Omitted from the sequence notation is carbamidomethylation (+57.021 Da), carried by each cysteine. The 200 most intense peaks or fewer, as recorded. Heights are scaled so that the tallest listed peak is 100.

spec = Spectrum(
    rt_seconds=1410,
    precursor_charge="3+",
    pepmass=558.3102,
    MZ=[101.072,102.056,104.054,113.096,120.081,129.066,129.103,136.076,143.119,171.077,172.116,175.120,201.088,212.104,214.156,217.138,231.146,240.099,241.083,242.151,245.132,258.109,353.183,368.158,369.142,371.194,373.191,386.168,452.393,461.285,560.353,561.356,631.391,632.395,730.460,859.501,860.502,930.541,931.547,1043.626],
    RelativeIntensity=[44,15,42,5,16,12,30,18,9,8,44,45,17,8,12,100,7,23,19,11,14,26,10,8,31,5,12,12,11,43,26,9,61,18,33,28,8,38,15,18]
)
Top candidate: MLQEQLAEVAVSAKR - secure
Calculated monoisotopic mass: 1671.8978 Da | Cleavages seen: 10 of 14 | Source protein: Collagen alpha-2(IX) chain (COL9A2, Q14055) | Organism: Homo sapiens | Precursor neutral mass: 1671.909 Da
Peak labels:
175.12: y1
461.29: y4
231.15: y4^2
560.35: y5
631.39: y6
730.46: y7
859.50: y8
930.54: y9
1043.63: y10
245.13: b2
373.19: b3
217.14: a2
201.09: int AE
214.16: int LQ-CO
240.10: int QE-H2O
242.15: int LQ
258.11: int QE
353.18: int LQE-H2O
368.16: int QEQ-H2O
371.19: int LQE
386.17: int QEQ
101.07: immonium Q
102.06: immonium E
104.05: immonium M
561.36: y5 M+1
632.40: y6 M+1
860.50: y8 M+1
931.55: y9 M+1

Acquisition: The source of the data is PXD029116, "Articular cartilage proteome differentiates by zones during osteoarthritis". Biological source: Homo sapiens. Sample details: material: articular cartilage; extract: superficial zone. The digesting enzyme was trypsin. Acquisition was done on Q Exactive.